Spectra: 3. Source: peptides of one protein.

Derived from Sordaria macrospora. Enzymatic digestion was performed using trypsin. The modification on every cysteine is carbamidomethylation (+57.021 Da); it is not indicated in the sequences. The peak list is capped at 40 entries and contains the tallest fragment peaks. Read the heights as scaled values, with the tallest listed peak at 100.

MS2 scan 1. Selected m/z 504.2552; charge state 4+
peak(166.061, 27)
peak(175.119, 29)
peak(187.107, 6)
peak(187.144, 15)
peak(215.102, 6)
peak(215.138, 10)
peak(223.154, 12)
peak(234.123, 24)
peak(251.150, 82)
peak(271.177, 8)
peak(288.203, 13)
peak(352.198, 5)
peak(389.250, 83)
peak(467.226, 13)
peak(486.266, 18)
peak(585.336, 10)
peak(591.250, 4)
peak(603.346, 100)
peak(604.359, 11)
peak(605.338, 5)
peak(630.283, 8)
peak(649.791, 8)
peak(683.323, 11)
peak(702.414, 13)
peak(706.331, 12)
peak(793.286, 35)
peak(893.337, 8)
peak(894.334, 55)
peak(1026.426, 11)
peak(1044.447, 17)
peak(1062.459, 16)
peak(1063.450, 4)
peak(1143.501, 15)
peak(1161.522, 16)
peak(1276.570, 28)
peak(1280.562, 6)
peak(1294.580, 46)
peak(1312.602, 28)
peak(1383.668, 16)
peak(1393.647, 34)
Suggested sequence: IHTDYKHDQSSVVDTLR [0.99]
Identified fragments: 175.119 -> y1 +R | 288.203 -> y2 +L | 389.250 -> y3 +T | 603.346 -> y5 +VD | 702.414 -> y6 +V | 251.150 -> b2 +IH | 352.198 -> b3 +T | 467.226 -> b4 +D | 630.283 -> b5 +Y | 1312.602 -> b11 | 706.331 -> b12^2 +V | 271.177 -> y2-NH3 | 486.266 -> y4-H2O | 585.336 -> y5-H2O | 1294.580 -> b11-H2O | 1393.647 -> b12-H2O | 223.154 -> a2 | 187.107 -> int(SV) | 187.144 -> int(TL-CO) | 215.102 -> int(VD) | 215.138 -> int(TL)

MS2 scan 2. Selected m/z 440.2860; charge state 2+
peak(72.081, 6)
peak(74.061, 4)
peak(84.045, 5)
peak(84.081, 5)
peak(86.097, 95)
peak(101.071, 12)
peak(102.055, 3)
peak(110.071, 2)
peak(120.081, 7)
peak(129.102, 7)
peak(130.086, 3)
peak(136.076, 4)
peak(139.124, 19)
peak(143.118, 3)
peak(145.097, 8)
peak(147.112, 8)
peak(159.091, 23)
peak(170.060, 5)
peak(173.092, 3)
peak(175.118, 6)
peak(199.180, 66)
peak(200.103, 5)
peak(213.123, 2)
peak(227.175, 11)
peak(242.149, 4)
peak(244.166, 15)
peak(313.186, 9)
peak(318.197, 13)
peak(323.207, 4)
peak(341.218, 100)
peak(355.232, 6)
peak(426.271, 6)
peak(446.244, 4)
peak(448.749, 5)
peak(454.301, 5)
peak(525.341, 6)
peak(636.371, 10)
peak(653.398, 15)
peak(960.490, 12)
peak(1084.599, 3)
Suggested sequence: LIQAIPPK [0.99]
Identified fragments: 147.112 -> y1 +K | 244.166 -> y2 +P | 341.218 -> y3 +P | 454.301 -> y4 +I | 525.341 -> y5 +A | 653.398 -> y6 +Q | 227.175 -> b2 +LI | 355.232 -> b3 +Q | 426.271 -> b4 +A | 129.102 -> y1-H2O | 130.086 -> y1-NH3 | 323.207 -> y3-H2O | 636.371 -> y6-NH3 | 199.180 -> a2 | 200.103 -> int(QA) | 242.149 -> int(IQ) | 313.186 -> int(IQA) | 84.045 -> Q-NH3 immonium | 84.081 -> K-NH3 immonium | 86.097 -> L/I immonium | 101.071 -> Q immonium

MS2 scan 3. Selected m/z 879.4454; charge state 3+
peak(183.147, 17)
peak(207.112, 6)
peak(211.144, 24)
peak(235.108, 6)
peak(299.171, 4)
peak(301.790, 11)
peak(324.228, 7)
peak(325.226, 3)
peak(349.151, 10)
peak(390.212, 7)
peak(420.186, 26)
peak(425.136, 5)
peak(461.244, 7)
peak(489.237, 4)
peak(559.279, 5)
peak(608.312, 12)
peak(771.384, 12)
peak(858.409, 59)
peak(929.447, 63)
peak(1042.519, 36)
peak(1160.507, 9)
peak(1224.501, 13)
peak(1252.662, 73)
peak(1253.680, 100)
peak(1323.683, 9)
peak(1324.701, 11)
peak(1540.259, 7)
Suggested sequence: SFNAIALAYM[Oxidation]NTAPLLASYFASQR [0.99]
Identified fragments: 390.212 -> y3 +SQR | 461.244 -> y4 +A | 608.312 -> y5 +F | 771.384 -> y6 +Y | 858.409 -> y7 +S | 929.447 -> y8 +A | 1042.519 -> y9 +L | 1252.662 -> y11 +PL | 1323.683 -> y12 +A | 235.108 -> b2 +SF | 349.151 -> b3 +N | 420.186 -> b4 +A | 207.112 -> a2 | 183.147 -> int(PL-CO) | 211.144 -> int(PL) | 299.171 -> int(NAI) | 324.228 -> int(PLL)

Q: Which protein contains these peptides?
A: J domain-containing protein (SMACR_02255, A0A8S8ZEA3).

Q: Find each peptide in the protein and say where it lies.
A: IHTDYKHDQSSVVDTLR (48-64), SFNAIALAYMNTAPLLASYFASQR (348-371), LIQAIPPK (372-379).

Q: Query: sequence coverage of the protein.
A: The peptides include 49 of the 700 residues of the protein (7%).